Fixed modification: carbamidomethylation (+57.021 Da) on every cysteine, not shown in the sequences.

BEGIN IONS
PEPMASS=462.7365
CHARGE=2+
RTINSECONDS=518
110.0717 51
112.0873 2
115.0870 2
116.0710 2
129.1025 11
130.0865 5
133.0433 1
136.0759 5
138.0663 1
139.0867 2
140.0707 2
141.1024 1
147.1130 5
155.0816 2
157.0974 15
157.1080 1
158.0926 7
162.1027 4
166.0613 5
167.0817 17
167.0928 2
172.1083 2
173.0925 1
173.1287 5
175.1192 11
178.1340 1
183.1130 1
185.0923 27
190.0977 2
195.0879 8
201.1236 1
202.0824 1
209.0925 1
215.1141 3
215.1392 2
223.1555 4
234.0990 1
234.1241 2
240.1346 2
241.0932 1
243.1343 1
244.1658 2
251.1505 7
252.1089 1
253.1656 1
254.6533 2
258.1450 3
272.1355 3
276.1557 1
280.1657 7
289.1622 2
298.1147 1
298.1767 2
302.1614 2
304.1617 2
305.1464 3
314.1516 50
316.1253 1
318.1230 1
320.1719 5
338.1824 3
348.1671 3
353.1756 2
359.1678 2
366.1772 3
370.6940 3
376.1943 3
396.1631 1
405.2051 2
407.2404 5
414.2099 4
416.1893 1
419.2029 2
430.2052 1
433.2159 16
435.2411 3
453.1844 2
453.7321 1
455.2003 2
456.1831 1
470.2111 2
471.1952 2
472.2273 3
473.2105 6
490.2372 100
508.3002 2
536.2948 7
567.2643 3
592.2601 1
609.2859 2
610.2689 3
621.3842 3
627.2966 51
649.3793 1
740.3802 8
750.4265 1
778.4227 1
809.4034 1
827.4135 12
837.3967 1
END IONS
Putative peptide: PSIHGGSGGR
Probability correct: 0.99
Mods: none
Precursor mass error: +1.2 ppm
Explained intensity: 78%
Backbone bonds with an ion: 8 of 9
Protein: Keratin, type I cytoskeletal 19 (Krt19, P19001)
Order not shown by the fragments: none
Fragment ions: H immonium 110.07 | R-NH3 immonium 112.09 | a2 157.10 | y1-H2O 157.11 | y1-NH3 158.09 | b2-H2O 167.08 | HG-CO internal 167.09 | SI-CO internal 173.13 | y1 175.12 | SI-H2O internal 183.11 | b2 185.09 | HG internal 195.09 | SI internal 201.12 | GGS internal 202.08 | y2-NH3 215.11 | IH-CO internal 223.16 | IH internal 251.15 | HGG internal 252.11 | y3-NH3 272.14 | b3-H2O 280.17 | y3 289.16 | b3 298.18 | y7-H2O^2 305.15 | y7^2 314.15 | SIH-H2O internal 320.17 | SIH internal 338.18 | y4-NH3 359.17 | y8^2 370.69 | y4 376.19 | y9-H2O^2 405.21 | y9^2 414.21 | y5-NH3 416.19 | y5 433.22 | p-H2O^2 453.73 | y6-H2O 472.23 | y6-NH3 473.21 | y6 490.24 | y7-H2O 609.29 | y7-NH3 610.27 | y7 627.30 | y8 740.38 | y9-H2O 809.40 | y9 827.41

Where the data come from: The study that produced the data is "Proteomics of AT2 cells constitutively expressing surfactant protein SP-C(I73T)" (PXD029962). Sample: Mus musculus. Sample conditions: strain: C57BL/6J; material: isolated lung alveolar type 2 cells; genotype: wild type (WT/CreERT). Proteins were proteolysed with trypsin. Recorded with HCD fragmentation (instrument: Q Exactive HF).